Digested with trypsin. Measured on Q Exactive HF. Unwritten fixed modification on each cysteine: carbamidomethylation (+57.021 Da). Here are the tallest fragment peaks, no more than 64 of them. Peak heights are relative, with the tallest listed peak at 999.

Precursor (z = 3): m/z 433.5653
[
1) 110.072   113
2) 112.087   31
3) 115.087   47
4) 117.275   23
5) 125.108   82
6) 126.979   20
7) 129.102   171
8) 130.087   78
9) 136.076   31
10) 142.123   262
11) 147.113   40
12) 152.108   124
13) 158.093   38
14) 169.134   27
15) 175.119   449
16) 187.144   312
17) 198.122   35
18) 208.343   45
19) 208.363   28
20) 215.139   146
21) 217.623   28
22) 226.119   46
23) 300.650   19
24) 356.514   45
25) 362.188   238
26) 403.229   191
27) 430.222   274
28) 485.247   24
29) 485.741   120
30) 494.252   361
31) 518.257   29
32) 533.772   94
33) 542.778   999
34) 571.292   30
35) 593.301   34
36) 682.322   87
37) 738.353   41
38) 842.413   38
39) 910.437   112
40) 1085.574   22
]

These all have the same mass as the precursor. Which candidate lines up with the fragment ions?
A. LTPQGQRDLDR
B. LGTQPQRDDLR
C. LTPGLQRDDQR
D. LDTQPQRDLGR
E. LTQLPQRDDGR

A.

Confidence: 99%
Peak annotations: 542.78: y9^2; 175.12: y1; 494.25: y8^2; 187.14: a2; 430.22: y7^2; 362.19: y9^3; 403.23: y3; 215.14: b2; 485.74: y8-NH3^2; 533.77: y9-H2O^2; 682.32: int. PQGQRD; 226.12: int. PQ; 158.09: y1-NH3; 842.41: y7-NH3; 198.12: int. PQ-CO; 593.30: y10^2; 112.09: imm R-NH3; 518.26: y4; 485.25: y8-H2O^2